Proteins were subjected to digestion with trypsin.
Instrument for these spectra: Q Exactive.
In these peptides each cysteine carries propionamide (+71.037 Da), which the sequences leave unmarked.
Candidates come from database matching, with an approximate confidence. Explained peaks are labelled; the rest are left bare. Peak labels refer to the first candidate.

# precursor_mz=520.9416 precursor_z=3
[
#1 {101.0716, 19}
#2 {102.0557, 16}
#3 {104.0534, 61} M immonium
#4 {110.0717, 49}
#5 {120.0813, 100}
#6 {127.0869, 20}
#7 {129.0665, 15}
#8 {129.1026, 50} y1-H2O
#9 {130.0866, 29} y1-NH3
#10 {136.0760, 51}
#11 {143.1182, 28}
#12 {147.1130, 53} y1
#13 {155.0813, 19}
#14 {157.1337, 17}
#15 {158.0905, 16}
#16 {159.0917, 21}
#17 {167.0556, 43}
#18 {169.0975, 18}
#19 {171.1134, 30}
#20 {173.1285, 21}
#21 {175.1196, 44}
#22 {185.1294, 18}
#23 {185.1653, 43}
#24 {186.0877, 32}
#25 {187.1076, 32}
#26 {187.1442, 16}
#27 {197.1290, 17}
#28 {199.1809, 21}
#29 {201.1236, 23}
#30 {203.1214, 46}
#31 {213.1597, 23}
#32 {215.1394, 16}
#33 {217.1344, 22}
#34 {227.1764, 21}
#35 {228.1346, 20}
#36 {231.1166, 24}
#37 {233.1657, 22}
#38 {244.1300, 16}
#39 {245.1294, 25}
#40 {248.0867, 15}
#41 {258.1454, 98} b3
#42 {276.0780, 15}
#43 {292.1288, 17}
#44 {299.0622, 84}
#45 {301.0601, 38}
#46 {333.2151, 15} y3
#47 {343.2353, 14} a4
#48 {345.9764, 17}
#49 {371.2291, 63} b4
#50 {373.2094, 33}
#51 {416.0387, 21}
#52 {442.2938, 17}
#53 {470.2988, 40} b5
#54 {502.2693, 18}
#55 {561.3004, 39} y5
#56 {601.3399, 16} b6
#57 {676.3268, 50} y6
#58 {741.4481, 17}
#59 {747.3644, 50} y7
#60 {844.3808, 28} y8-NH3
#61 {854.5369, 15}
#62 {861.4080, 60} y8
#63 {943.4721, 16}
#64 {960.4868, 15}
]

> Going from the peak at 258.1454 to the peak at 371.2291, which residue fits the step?
That is a gap of 113.0837, so it matches leucine or isoleucine (L/I) (residue mass 113.0841).

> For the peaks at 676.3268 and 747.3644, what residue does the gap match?
The step is 71.0376; alanine (A) has residue mass 71.0371 and matches it.

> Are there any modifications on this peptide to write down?
Negative.

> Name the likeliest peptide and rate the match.
SGLLVMVNADNNSVK (0.99)